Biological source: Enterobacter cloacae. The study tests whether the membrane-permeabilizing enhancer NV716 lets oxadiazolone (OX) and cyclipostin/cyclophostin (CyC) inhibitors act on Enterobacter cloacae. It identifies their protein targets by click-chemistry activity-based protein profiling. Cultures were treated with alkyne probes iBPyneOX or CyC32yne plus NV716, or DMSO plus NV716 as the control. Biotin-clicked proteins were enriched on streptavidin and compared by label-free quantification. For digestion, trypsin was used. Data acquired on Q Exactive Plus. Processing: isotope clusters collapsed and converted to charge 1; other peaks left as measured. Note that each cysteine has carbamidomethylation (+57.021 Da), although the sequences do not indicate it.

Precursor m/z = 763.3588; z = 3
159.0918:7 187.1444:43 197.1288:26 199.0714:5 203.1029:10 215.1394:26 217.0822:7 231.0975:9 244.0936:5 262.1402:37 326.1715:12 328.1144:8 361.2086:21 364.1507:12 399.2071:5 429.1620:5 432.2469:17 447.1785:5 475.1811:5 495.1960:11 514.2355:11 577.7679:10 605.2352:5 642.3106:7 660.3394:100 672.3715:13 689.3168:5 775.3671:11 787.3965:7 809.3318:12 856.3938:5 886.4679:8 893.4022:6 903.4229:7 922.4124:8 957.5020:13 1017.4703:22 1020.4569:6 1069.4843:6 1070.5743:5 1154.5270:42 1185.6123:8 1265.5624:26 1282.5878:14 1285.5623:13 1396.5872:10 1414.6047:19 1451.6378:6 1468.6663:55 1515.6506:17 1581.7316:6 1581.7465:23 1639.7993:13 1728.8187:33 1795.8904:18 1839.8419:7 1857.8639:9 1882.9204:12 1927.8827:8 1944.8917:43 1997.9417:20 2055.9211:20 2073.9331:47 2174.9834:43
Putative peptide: ITESEFLWQHNQDPMAVDK
Assignment confidence: firm, 99%
Other possibilities: none
Molecular formula: C101H150N26O33S
Precursor mass error: -1.5 ppm
Explained intensity: 76%
Cleavages seen: 16 of 18
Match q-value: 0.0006
Precursor neutral mass: 2287.055 Da
Peak annotations:
159.0918 7 imm(W)
187.1444 43 a2
197.1288 26 b2-H2O
199.0714 5 int ES-H2O
203.1029 10 int TE-CO
215.1394 26 b2
217.0822 7 int ES
231.0975 9 int TE
244.0936 5 int QD
262.1402 37 y2
326.1715 12 b3-H2O
328.1144 8 ?
361.2086 21 y3
364.1507 12 int SEF
399.2071 5 int PMAV
429.1620 5 ?
432.2469 17 y4
447.1785 5 ?
475.1811 5 ?
495.1960 11 int HNQD
514.2355 11 int PMAVD
577.7679 10 y10^2+
605.2352 5 ?
642.3106 7 ?
660.3394 100 y6
672.3715 13 ?
689.3168 5 b6-H2O
775.3671 11 y7
787.3965 7 ?
809.3318 12 ?
856.3938 5 y14-NH3^2+
886.4679 8 ?
893.4022 6 ?
903.4229 7 y8
922.4124 8 ?
957.5020 13 ?
1017.4703 22 y9
1020.4569 6 ?
1069.4843 6 ?
1070.5743 5 ?
1154.5270 42 y10
1185.6123 8 ?
1265.5624 26 y11-NH3
1282.5878 14 y11
1285.5623 13 ?
1396.5872 10 ?
1414.6047 19 ?
1451.6378 6 y12-NH3
1468.6663 55 y12
1515.6506 17 ?
1581.7316 6 ?
1581.7465 23 y13
1639.7993 13 ?
1728.8187 33 y14
1795.8904 18 ?
1839.8419 7 y15-H2O
1857.8639 9 y15
1882.9204 12 ?
1927.8827 8 b16
1944.8917 43 y16
1997.9417 20 ?
2055.9211 20 y17-H2O
2073.9331 47 y17
2174.9834 43 y18